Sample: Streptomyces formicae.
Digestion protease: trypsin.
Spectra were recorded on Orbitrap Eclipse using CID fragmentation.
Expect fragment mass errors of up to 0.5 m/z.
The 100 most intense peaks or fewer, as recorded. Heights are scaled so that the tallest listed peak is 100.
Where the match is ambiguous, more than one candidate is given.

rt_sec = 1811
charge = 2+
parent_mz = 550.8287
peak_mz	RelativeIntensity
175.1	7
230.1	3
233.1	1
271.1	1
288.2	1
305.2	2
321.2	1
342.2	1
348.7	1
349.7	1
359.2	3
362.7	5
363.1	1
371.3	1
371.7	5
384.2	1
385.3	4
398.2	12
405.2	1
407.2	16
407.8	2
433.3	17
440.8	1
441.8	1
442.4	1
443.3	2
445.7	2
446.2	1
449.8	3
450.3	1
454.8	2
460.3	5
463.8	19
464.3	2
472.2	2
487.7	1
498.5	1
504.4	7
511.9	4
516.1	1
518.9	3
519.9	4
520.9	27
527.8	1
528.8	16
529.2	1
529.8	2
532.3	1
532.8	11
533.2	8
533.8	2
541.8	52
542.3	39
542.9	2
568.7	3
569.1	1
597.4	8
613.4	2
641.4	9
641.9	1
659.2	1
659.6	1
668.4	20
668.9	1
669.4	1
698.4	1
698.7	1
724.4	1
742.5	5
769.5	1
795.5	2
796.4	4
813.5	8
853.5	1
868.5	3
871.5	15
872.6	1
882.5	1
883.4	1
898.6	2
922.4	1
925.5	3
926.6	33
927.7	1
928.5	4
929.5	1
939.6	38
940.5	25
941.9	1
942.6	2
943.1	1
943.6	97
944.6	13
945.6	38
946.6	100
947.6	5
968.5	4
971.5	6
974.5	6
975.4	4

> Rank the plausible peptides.
[+304.2071]-QAHTALR [very high, 99%]

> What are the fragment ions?
175.1,y1
359.2,y3
460.3,y4
597.4,y5
668.4,y6
433.3,b1
504.4,b2
641.4,b3
742.5,b4
813.5,b5
407.2,b5++
926.6,b6
463.8,b6++
796.4,b5-NH3
541.8,precursor-H2O++
927.7,b6 isotope

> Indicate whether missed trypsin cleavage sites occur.
None were missed.

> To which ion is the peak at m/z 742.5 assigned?
At m/z 742.5: b4, corresponding to the first 4 residues (QAHT), charge 1+.

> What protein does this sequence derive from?
PRL2-23 (KY5_2561, A0A291Q796), residues 135 to 141; number of other genes with the same peptide: 1.